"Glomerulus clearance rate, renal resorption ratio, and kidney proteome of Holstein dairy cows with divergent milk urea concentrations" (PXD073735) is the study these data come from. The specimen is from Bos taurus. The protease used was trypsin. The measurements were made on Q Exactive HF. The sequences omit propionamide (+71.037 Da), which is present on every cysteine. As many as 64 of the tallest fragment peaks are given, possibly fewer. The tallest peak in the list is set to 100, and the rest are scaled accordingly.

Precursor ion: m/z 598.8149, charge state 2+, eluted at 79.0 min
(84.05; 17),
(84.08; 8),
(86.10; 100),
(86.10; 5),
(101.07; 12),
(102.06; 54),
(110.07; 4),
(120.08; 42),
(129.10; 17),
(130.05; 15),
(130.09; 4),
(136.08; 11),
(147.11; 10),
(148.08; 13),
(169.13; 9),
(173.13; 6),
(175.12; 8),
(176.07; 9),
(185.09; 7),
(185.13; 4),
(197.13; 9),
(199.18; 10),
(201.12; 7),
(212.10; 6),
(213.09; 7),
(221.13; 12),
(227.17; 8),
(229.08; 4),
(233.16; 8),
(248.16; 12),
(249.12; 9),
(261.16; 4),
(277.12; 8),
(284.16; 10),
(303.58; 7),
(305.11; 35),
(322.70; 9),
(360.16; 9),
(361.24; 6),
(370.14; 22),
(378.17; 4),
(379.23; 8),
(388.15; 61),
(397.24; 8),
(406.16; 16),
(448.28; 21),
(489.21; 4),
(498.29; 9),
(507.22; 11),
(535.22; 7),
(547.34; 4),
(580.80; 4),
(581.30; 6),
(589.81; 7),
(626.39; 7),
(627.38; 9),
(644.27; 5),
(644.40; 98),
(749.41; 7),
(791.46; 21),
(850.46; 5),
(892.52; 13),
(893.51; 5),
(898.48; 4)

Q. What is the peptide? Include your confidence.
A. [Formyl]-FETFPVSLTK
Confidence: fairly high

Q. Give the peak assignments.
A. 84.05 imm(E-H2O), 84.08 imm(K-NH3), 86.10 imm(L/I), 102.06 imm(E), 120.08 imm(F), 129.10 y1-H2O, 130.09 y1-NH3, 147.11 y1, 148.08 a1, 169.13 int. PV-CO, 173.13 int. SL-CO, 176.07 b1, 197.13 int. PV, 201.12 int. SL, 221.13 int. TF-CO, 248.16 y2, 249.12 int. TF, 277.12 a2, 284.16 int. PVS, 305.11 b2, 322.70 y6^2+, 361.24 y3, 378.17 a3, 388.15 b3-H2O, 397.24 int. PVSL, 406.16 b3, 448.28 y4, 498.29 int. PVSLT, 535.22 b4-H2O, 547.34 y5, 589.81 p-H2O^2+, 626.39 y6-H2O, 644.40 y6, 791.46 y7

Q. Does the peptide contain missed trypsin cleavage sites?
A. Missed cleavages: none.

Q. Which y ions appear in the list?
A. y1, y2, y3, y4, y5, y6 and y7.

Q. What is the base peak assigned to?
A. That peak, m/z 86.10, is imm(L/I): the immonium ion of leucine or isoleucine.

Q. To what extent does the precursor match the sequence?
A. By calculation the m/z is 598.8135, which means an error of +2.3 ppm.